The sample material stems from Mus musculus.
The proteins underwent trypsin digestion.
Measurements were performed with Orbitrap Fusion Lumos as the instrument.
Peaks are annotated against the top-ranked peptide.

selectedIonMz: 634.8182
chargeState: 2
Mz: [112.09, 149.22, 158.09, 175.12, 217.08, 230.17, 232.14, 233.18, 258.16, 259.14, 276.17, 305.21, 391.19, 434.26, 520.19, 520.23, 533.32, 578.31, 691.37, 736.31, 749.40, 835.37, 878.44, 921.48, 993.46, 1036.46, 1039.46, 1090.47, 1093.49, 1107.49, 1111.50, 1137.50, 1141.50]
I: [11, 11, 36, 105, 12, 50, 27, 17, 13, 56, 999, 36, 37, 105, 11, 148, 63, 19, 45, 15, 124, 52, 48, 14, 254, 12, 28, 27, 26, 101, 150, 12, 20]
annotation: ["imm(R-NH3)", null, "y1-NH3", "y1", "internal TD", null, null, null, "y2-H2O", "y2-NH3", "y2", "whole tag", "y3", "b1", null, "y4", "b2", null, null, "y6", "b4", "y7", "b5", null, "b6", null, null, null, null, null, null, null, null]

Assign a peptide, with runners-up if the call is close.
[TMTpro]-EVTDEDTR
Estimated probability: 0.99

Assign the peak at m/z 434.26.
m/z 434.26: b1, the first residue (E), charge 1+.

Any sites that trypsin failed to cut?
Missed sites: 0.

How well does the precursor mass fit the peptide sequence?
Expected m/z 634.8181; deviation +0.1 ppm.

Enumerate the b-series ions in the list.
b1, b2, b4, b5 and b6.